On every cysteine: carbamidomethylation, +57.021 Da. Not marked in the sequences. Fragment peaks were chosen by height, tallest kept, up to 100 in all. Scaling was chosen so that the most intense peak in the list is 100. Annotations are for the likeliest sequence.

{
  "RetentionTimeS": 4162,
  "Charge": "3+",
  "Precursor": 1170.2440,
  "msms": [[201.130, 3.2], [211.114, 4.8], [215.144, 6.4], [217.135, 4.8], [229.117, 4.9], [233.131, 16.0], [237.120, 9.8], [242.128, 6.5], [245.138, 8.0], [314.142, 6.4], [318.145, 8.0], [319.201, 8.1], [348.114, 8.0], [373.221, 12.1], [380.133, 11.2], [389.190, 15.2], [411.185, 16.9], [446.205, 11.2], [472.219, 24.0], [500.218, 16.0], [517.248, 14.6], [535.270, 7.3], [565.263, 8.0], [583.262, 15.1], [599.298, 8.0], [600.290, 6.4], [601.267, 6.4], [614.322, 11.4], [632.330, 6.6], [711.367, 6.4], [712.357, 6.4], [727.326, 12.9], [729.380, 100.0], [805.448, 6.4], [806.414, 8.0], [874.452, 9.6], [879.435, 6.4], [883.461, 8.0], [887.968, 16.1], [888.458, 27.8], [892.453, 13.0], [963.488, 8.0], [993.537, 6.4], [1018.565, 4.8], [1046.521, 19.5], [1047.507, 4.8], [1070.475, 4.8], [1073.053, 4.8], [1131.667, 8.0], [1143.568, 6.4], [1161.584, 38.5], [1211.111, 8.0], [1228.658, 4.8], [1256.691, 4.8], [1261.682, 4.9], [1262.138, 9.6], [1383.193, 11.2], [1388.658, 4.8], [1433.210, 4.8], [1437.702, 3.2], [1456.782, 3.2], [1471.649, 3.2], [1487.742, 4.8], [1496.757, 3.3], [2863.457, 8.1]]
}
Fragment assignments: y3 (319.201) | y5 (535.270) | y6 (632.330) | y7 (729.380) | y8 (892.453) | y9 (963.488) | y11 (1161.584) | y17++ (887.968) | y23++ (1211.111) | y27 (2863.457) | b28++ (1487.742) | y6-H2O (614.322) | y7-H2O (711.367) | y7-NH3 (712.357) | y10-H2O (1046.521) | y10-NH3 (1047.507) | y11-H2O (1143.568) | y17-NH3++ (879.435) | b5-H2O (500.218) | internal-GPY (318.145) | internal-GPYQ (446.205)
Rank 1: EAGPYQVELTYDSAPIPGSPFKPTAYPPTDATK
Probability: 90%
Modified residues: none | Elemental formula: C161H238N36O52 | Theoretical neutral mass: 3507.7086 Da | Precursor error: +0.5 ppm

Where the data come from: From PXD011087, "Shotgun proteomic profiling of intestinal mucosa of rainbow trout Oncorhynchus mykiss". The sample was prepared from Oncorhynchus mykiss. Recorded for this sample: material: posterior intestinal mucosa; treatment: mock exposure (sterile tryptic soya broth); time: 3 days post exposure; extract: FASP tryptic digest. Proteins were proteolysed with trypsin. The instrument used was TripleTOF 5600.